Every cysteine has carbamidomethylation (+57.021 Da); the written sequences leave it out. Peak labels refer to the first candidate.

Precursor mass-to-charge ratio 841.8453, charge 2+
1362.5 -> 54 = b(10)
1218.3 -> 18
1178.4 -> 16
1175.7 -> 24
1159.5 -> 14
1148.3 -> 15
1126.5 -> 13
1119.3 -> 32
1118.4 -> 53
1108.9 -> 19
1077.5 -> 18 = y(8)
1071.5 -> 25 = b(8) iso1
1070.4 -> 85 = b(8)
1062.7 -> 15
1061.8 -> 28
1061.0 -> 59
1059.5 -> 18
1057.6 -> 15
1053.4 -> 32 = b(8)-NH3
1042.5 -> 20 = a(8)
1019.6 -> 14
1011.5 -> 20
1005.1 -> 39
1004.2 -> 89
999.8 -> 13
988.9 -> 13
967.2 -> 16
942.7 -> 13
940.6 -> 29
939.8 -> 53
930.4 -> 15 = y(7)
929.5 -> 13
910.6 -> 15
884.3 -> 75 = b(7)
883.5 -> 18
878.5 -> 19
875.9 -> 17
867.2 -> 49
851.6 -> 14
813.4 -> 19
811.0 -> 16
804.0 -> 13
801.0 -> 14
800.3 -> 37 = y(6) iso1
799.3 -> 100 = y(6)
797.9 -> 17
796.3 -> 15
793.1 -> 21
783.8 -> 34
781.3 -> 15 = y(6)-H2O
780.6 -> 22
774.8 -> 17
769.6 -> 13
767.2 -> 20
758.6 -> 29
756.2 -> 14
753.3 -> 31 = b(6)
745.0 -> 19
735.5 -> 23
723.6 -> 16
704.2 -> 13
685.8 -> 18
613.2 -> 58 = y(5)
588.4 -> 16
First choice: EYANQFMWEYSTN (70%) or none of these (30%)
Precursor neutral mass: 1681.676 Da

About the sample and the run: The biological material was derived from Homo sapiens. Plasma immunodepleted of 14 abundant proteins (MARS-14), acetone precipitated, S-Trap trypsin digestion; nanoLC (125 min gradient, C18) on Orbitrap Elite, label-free quantification with MaxQuant. Proteins were proteolysed with trypsin. The fragmentation method was CID, and the measurements were made on LTQ Orbitrap Elite. Fragment masses are of low resolution, good to about 0.5 m/z.